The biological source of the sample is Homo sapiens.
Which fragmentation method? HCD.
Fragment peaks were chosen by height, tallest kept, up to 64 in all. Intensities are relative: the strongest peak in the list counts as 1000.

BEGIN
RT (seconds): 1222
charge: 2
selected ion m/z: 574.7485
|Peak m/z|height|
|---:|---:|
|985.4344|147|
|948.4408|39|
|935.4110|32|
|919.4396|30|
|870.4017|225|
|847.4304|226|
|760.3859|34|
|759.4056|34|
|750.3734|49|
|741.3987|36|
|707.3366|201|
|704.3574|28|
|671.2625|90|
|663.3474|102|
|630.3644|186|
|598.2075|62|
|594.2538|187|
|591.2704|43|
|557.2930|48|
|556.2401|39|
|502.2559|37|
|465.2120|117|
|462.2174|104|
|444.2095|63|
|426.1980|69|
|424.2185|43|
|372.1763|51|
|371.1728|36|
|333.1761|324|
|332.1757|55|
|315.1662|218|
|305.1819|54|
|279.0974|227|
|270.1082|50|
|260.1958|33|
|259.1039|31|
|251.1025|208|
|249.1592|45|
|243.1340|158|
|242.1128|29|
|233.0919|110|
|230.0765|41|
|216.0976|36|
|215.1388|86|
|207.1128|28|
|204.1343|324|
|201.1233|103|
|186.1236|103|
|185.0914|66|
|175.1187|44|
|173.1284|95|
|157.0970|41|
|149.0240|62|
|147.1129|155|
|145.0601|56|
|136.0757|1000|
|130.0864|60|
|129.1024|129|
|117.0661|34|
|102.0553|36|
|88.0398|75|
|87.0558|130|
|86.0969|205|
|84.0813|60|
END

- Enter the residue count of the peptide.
  The peptide has 9 residues.

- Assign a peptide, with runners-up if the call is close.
  YDYLEC[+57.0215]SAK
How sure: 99%

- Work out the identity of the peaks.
  imm. K-NH3 = 84.0813, imm. L/I = 86.0969, imm. D = 88.0398, imm. E = 102.0553, y1-H2O = 129.1024, y1-NH3 = 130.0864, imm. Y = 136.0757, y1 = 147.1129, y2-NH3 = 201.1233, internal LE-CO = 215.1388, internal LE = 243.1340, a2 = 251.1025, b2 = 279.0974, y3 = 305.1819, y4 = 465.2120, y5 = 594.2538, y6 = 707.3366, y7 = 870.4017, y8 = 985.4344

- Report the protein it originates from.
  Rho-related GTP-binding protein RhoB (RHOB, P62745), residues 154 to 162.

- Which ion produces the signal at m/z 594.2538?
  The peak at m/z 594.2538 comes from y5, that is, the last 5 residues (ECSAK), charge 1+.